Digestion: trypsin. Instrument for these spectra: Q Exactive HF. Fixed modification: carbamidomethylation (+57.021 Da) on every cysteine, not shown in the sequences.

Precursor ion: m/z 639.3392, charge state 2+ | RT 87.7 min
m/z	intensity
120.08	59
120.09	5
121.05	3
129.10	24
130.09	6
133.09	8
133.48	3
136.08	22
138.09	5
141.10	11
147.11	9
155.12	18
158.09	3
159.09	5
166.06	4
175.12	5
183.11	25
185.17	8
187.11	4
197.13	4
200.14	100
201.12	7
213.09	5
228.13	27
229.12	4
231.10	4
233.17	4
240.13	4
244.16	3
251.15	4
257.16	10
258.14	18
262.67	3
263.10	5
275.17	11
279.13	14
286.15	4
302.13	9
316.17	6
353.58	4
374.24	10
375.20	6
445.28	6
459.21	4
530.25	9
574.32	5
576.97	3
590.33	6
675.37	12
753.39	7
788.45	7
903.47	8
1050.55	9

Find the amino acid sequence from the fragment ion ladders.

A neutral mass of 1276.664 Da follows from the precursor at m/z 639.3392 with charge 2+.

y-ion ladder, read starting at the C-terminus, from H2O plus a proton (19.018):
y1 147.11: +128.09 = K
y2 275.17: +128.06 = Q
y3 374.24: +99.07 = V
y4 445.28: +71.04 = A
y5 574.32: +129.04 = E
y6 675.37: +101.05 = T
y7 788.45: +113.08 = L/I
y8 903.47: +115.02 = D
y9 1050.55: +147.08 = F
Gap from the last y ion to MH+: 227.12 = a gap that may be A + R, or L/I + N, or Q + V (this step gives no order)

The b ions, taken from the N-terminus, build up from a proton (1.007):
b2 228.13: +227.12 = a gap that may be A + R, or L/I + N, or Q + V (this step gives no order)
b3 375.20: +147.07 = F

So far the sequence reads [227.12]FDLTEAVQK, with masses in place of the unread parts. I and L are not distinguished.

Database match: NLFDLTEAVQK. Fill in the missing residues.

227.12 Da is NL, whose residues add up to 227.127.
Calculated mass 1276.666 Da; observed 1276.664 Da.

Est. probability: 99%
Explained peaks:
120.08	immonium F
129.10	y1-H2O
130.09	y1-NH3
147.11	y1
200.14	a2
201.12	int(DL-CO)
213.09	int(TE-H2O)
228.13	b2
229.12	int(DL)
231.10	int(TE)
257.16	y2-H2O
258.14	y2-NH3
263.10	int(FD)
275.17	y2
302.13	int(TEA)
374.24	y3
375.20	b3
445.28	y4
574.32	y5
675.37	y6
788.45	y7
903.47	y8
1050.55	y9